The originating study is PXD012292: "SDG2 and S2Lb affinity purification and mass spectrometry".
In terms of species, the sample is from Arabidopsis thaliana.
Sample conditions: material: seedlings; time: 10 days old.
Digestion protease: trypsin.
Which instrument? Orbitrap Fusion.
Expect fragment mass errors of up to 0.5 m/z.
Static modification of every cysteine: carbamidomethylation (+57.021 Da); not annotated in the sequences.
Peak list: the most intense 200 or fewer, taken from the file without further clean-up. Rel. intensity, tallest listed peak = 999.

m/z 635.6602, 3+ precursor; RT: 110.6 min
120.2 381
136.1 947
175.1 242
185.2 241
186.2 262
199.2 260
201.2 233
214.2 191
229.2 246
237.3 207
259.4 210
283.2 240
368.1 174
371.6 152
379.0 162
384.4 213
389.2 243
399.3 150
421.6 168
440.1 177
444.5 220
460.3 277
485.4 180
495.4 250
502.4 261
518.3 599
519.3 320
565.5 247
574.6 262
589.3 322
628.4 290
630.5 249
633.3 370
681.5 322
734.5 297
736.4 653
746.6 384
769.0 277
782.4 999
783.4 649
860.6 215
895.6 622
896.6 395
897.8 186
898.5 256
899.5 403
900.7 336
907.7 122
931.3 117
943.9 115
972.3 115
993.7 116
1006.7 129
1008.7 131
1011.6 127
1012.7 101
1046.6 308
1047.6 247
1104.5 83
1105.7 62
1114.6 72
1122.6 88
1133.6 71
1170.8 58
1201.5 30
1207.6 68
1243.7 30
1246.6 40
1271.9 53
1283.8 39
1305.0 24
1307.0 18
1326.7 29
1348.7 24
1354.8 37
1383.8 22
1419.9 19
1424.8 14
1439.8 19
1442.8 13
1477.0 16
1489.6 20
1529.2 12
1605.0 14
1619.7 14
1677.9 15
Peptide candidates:
  LAM[+15.9949]VAMLIFYFEAGQGK: 0.90
  LAMVAM[+15.9949]LIFYFEAGQGK: 0.10
Localization is not certain.
Formula: C89H137N19O23S2
Matched intensity: 32%
Bond coverage: 10 of 16
Precursor neutral mass: 1903.959 Da
Assigned peaks for the first candidate: 120.2 [F immonium]; 136.1 [Y immonium]; 185.2 [b(2)]; 186.2 [y(2)-H2O]; 389.2 [y(4)]; 421.6 [b(8)-H2O++]; 460.3 [y(5)]; 502.4 [b(5)]; 589.3 [y(6)]; 633.3 [b(6)]; 736.4 [y(7)]; 746.6 [b(7)]; 899.5 [y(8)]; 1006.7 [b(9)]; 1046.6 [y(9)]; 1047.6 [y(9) iso1]